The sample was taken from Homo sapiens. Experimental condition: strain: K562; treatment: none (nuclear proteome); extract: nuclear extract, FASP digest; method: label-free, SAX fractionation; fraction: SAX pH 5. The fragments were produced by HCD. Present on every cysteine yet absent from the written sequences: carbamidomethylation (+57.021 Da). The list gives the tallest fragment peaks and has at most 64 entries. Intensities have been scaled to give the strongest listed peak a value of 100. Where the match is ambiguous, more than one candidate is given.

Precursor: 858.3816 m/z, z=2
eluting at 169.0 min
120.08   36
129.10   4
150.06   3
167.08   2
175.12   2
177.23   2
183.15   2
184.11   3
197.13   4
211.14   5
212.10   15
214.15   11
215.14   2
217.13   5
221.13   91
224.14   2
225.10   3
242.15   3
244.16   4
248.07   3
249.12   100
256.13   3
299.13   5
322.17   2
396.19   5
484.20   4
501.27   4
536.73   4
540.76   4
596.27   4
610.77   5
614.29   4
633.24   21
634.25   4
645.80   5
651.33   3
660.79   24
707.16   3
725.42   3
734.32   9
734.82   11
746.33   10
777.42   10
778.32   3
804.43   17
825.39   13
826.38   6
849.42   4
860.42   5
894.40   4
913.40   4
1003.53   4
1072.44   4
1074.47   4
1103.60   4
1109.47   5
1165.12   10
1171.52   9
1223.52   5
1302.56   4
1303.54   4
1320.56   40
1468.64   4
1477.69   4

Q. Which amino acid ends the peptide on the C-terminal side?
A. Methionine [M].

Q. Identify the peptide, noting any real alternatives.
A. TFFPNSEFLHSCVM
Confidence: 0.99

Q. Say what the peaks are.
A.
249.12 b2
221.13 a2
1320.56 y11
120.08 imm(F)
660.79 y11^2+
633.24 y5
212.10 internal PN
734.82 b12^2+ iso1
746.33 y6
734.32 b12^2+
396.19 b3
1109.47 y9
645.80 b11-17^2+
299.13 internal PNS
1223.52 y10
1302.56 y11-18
1303.54 y11-17
248.07 internal SC
184.11 internal PN-28
150.06 y1
225.10 internal HS

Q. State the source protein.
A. BRCA1-A complex subunit Abraxas 1 (ABRAXAS1, Q6UWZ7), residues 286 to 299.

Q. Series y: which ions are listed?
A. y1, y5, y6, y9, y10 and y11.

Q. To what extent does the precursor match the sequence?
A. That is an error of +0.2 ppm, since the calculated m/z is 858.3815.